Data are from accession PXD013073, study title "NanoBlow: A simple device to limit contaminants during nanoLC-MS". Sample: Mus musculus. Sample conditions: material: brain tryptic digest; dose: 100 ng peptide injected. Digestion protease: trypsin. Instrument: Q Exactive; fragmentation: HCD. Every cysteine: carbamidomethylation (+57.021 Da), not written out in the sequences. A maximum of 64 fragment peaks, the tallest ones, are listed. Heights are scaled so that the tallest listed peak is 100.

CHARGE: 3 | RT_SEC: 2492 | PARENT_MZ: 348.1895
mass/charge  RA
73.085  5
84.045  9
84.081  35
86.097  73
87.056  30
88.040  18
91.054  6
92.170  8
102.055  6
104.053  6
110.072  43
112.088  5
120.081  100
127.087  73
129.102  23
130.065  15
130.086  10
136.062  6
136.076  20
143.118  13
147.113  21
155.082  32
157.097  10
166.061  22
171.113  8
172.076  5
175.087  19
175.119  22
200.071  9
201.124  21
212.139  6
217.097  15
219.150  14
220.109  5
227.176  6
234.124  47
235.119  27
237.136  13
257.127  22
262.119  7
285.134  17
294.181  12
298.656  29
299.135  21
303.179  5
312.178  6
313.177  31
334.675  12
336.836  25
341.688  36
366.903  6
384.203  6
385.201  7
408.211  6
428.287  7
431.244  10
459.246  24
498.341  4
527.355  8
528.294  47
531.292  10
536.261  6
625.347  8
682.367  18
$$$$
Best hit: NFVGPPHFK 0.99
Theoretical neutral mass: 1041.5396 Da
Mass error: +6.8 ppm
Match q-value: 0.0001
From protein: Cytoplasmic FMR1-interacting protein 2 (Cyfip2, Q5SQX6)
Location: 906-914
Species: Mus musculus
Measured neutral mass: 1041.547 Da
Order not shown by the fragments: N1-F2
What each peak is: 84.081: immonium K-NH3; 87.056: a1; 110.072: immonium H; 120.081: immonium F; 129.102: y1-H2O; 130.086: y1-NH3; 147.113: y1; 234.124: a2; 262.119: b2; 294.181: y2; 313.177: y5(2+); 341.688: y6(2+); 431.244: y3; 528.294: y4; 625.347: y5; 682.367: y6